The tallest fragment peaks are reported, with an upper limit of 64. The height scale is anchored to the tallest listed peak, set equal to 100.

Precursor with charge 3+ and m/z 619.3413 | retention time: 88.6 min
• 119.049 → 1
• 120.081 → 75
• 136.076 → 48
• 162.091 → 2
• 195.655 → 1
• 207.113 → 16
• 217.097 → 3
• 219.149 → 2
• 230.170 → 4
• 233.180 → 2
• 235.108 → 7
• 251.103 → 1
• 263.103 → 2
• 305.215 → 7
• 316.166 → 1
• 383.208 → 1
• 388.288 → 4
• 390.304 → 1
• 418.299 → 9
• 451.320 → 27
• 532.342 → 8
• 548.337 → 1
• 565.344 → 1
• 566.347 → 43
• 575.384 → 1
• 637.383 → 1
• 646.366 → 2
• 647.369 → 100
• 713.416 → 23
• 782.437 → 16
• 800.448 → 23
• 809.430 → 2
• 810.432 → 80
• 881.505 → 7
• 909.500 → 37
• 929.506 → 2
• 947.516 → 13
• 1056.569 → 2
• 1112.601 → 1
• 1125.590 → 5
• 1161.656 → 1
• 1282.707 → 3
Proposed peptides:
1. [TMTpro]-LNDYVFSFDK[TMTpro] - almost certain, 99%
Molecular formula: C75[13C]14H132N14[15N]4O24
Calculated monoisotopic mass: 1855.0013 Da
Precursor error: +0.4 ppm
Cleavages seen: 9 of 9
Observed mass: 1855.002 Da
Ion assignments: immonium F at 120.081, immonium Y at 136.076, int. FS-CO at 207.113, int. FS-H2O at 217.097, int. FS at 235.108, int. FD at 263.103, cleaved tag at 305.215, a1 at 390.304, b1 at 418.299, y1 at 451.320, b2 at 532.342, y2-H2O at 548.337, y2 at 566.347, b3 at 647.369, y3 at 713.416, y4-H2O at 782.437, y4 at 800.448, b4 at 810.432, a5 at 881.505, b5 at 909.500, y5-H2O at 929.506, y5 at 947.516, b6 at 1056.569, b7-H2O at 1125.590

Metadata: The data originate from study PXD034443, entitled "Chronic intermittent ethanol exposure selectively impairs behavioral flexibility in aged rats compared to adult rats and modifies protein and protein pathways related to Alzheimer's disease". organism=Rattus norvegicus. Conditions of this sample: material: hippocampus; time: young adult (8 weeks old at start); tmt mix: ethanol gavage and water gavage rats; fraction: 10. Protein digestion was performed with trypsin. Tandem mass spectra were obtained on Q Exactive HF.